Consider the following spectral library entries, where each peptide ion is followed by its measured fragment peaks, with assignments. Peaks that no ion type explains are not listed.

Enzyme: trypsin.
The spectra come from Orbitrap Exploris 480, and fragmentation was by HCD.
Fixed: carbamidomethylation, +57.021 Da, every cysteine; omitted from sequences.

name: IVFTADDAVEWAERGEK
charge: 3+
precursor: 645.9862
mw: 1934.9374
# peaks
120.080|85 (imm. F)
129.101|39 (y1-H2O)
130.086|11 (y1-NH3)
147.112|25 (y1)
159.091|20 (imm. W)
185.164|100 (a2)
213.159|36 (b2)
286.139|8 (DAV internal)
302.096|11 (ADD internal)
373.135|8 (ADDA internal)
618.322|8 (y5)
689.354|15 (y6)
738.335|14 (y13^2)
862.393|18 (y15^2)
875.432|28 (y7)
1004.471|41 (y8)
1103.545|22 (y9)
1174.593|11 (y10)
1289.601|9 (y11)
1404.634|12 (y12)
1475.668|13 (y13)
Probability: 99%

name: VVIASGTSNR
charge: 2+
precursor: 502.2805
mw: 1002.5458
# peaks
112.087|7 (imm. R-NH3)
158.093|13 (y1-NH3)
171.149|100 (a2)
175.119|56 (y1)
199.144|81 (b2)
312.229|11 (b3)
534.263|18 (y5)
621.293|62 (y6)
674.325|7 (y7-H2O)
692.331|82 (y7)
787.405|7 (y8-H2O)
805.415|85 (y8)
Probability: 99%

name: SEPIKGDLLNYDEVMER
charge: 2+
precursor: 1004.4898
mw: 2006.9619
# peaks
136.075|25 (imm. Y)
175.118|24 (y1)
189.086|11 (a2)
217.080|18 (b2)
314.132|26 (b3)
339.238|30 (PIK internal)
435.199|14 (y3)
511.281|11 (PIKGD internal)
663.310|23 (y5)
778.345|17 (y6)
791.376|37 (y13^2)
896.446|58 (y15^2)
941.404|11 (y7)
1055.441|28 (y8)
1168.514|44 (y9)
1281.593|26 (y10)
1396.638|18 (y11)
1453.652|100 (y12)
1581.749|36 (y13)
Probability: 99%